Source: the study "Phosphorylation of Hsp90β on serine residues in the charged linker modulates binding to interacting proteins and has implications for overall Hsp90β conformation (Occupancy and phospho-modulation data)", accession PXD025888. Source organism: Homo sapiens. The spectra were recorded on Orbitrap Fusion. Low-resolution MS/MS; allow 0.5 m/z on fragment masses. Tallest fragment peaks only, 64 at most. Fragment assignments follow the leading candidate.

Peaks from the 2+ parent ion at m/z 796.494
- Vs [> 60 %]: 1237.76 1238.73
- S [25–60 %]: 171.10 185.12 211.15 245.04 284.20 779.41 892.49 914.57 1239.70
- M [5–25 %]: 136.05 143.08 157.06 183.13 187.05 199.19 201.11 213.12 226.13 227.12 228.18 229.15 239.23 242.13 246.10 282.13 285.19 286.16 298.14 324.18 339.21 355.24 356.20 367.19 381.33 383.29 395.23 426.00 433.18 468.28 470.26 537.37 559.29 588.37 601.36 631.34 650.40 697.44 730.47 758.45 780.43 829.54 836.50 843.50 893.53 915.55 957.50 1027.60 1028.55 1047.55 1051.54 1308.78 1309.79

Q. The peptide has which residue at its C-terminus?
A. Arginine, R.

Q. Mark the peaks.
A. y1 +R(+10) at 185.12; y2 +P at 282.13; y3 +V at 381.33; y4 +S at 468.28; y5 +Y at 631.34; y6 +V at 730.47; y7 +L at 843.50; y8 +A at 914.57; y9 +I at 1027.60; y11 +PL at 1237.76; y12 +A at 1308.78; b2 +AV at 171.10; b3 +L at 284.20; b4 +A at 355.24; a2 at 143.08; a6 at 537.37; imm Y at 136.05; y8 13C at 915.55; y9 13C at 1028.55; y11 13C at 1238.73; y12 13C at 1309.79

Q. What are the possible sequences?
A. AVLAPLIALVYSVPR(+10)
Certainty: 99%

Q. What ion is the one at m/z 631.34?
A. The peak at m/z 631.34 is y5: the last 5 residues (YSVPR), charge 1+.

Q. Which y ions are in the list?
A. y1, y2, y3, y4, y5, y6, y7, y8, y9, y11 and y12.

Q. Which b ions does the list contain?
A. b2, b3 and b4.

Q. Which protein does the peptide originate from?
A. Thioredoxin-related transmembrane protein 2 (TMX2, Q9Y320), residues 2 to 16.